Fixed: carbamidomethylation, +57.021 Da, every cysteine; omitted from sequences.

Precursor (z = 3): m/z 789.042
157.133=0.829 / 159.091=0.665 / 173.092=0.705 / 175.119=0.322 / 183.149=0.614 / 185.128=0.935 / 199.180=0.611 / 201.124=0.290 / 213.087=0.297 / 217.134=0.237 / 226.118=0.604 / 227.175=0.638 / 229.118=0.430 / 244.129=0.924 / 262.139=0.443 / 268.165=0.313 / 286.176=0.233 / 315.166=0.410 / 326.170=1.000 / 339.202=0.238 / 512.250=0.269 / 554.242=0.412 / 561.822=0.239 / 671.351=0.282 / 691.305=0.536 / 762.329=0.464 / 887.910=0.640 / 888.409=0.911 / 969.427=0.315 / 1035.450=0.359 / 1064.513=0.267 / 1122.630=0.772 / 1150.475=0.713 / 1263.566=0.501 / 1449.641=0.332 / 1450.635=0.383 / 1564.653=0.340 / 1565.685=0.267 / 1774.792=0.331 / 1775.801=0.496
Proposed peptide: IATAAYPLDWLDSWAHYEDK (firm, 99%)
Theoretical neutral mass: 2364.1063 Da; Share of listed intensity explained: 74%; Protein match: Hydrolase, carbon-nitrogen family (SPOA0076, Q5LLF1); Residues: 3-22; Precursor neutral mass: 2364.104 Da
Peak assignments: 262.139: y2, 554.242: y4, 691.305: y5, 762.329: y6, 1035.450: y8, 1150.475: y9, 1263.566: y10, 1449.641: y11, 1564.653: y12, 1774.792: y14, 887.910: y14++, 969.427: y15++, 185.128: b2, 286.176: b3, 244.129: y2-H2O, 268.165: b3-H2O, 339.202: b4-H2O, 157.133: a2, 173.092: int. AT, 201.124: int. LD-CO, 229.118: int. LD, 315.166: int. ATAA, 326.170: int. PLD, 512.250: int. PLDW, 159.091: imm. W, 888.409: y14++ 13C, 1450.635: y11 13C, 1775.801: y14 13C

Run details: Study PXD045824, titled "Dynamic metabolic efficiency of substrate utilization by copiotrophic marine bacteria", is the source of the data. Species listed for the study: Alteromonas macleodii and Ruegeria pomeroyi DSS-3. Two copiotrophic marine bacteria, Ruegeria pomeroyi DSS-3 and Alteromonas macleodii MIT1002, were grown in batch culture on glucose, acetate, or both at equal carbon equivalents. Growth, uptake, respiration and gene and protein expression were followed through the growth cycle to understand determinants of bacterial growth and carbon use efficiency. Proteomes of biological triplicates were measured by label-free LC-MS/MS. Sample conditions: strain: DSS-3; material: cells; medium: acetate. The enzyme used for digestion was trypsin. Mass spectrometer used: Orbitrap Fusion.